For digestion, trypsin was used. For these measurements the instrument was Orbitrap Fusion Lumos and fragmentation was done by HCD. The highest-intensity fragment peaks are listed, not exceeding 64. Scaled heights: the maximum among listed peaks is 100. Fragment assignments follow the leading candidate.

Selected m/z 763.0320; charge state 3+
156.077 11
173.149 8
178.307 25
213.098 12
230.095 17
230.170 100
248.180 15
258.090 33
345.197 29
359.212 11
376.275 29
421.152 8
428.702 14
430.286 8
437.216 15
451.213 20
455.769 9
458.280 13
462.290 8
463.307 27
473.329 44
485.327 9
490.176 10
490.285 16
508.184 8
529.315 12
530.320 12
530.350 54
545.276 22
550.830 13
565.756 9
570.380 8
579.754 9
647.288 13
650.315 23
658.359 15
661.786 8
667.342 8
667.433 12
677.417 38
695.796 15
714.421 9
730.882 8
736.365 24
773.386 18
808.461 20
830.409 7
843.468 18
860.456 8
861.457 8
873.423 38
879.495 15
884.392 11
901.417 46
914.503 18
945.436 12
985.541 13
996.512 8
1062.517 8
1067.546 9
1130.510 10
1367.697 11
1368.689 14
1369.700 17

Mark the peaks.
y1 at 376.275; y2 at 473.329; y3 at 530.350; y4 at 677.417; y5 at 808.461; y6 at 879.495; b2 at 490.285; b3 at 650.315; b5 at 901.417; b5++ at 451.213; b7++ at 579.754; b5-NH3 at 884.392; b9-H2O++ at 695.796; a2 at 462.290; a5 at 873.423; PC[+57.0215]Y internal at 421.152; PC[+57.0215]YS internal at 508.184; tag ion at 230.170

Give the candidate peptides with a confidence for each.
[+229.1629]-PYC[+57.0215]NHPC[+57.0215]YSAMFGPK[+229.1629]
Reliability: high
Not ruled out: nothing close

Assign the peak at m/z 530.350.
The peak at m/z 530.350 comes from y3, that is, the last 3 residues (GPK), charge 1+.

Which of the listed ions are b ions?
b2, b3, b5 and b7.

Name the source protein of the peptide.
Cysteine-rich protein 1 (Crip1, P63254), residues 50 to 64.